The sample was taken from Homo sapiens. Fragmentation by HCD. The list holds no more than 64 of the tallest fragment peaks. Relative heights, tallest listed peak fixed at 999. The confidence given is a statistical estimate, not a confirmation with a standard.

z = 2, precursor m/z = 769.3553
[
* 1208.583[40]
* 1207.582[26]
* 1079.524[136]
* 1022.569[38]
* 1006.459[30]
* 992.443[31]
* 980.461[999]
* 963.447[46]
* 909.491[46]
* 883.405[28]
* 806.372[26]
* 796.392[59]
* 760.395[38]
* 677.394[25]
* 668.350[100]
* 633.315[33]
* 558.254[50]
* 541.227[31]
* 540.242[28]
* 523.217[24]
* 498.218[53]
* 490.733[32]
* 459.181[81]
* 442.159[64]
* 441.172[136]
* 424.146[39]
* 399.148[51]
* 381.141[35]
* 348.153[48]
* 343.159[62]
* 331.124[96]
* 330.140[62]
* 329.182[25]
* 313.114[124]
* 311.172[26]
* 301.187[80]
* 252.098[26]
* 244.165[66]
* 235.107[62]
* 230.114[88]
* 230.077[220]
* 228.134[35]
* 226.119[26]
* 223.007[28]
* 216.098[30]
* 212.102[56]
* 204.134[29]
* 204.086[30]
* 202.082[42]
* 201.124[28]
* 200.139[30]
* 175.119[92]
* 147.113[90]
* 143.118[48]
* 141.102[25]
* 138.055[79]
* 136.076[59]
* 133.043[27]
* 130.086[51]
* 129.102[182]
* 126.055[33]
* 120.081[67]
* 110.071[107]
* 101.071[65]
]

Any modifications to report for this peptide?
Yes, it bears carbamidomethylation on C9.

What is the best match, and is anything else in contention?
DNTQVPSYC[Carbamidomethyl]LNAR
Confidence: secure

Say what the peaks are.
101.071 = immonium Q | 133.043 = immonium C(cam) | 136.076 = immonium Y | 175.119 = y1+ | 200.139 = QV-CO internal | 202.082 = a2+ | 212.102 = TQ-H2O internal | 216.098 = NT internal | 228.134 = QV internal | 230.077 = b2+ | 230.114 = TQ internal | 311.172 = TQV-H2O internal | 313.114 = b3-H2O+ | 329.182 = TQV internal | 331.124 = b3+ | 348.153 = PSY internal | 441.172 = b4-H2O+ | 442.159 = b4-NH3+ | 459.181 = b4+ | 490.733 = y8++ | 540.242 = b5-H2O+ | 541.227 = b5-NH3+ | 558.254 = b5+ | 633.315 = y5+ | 883.405 = y7+ | 963.447 = y8-NH3+ | 980.461 = y8+ | 1079.524 = y9+ | 1207.582 = y10+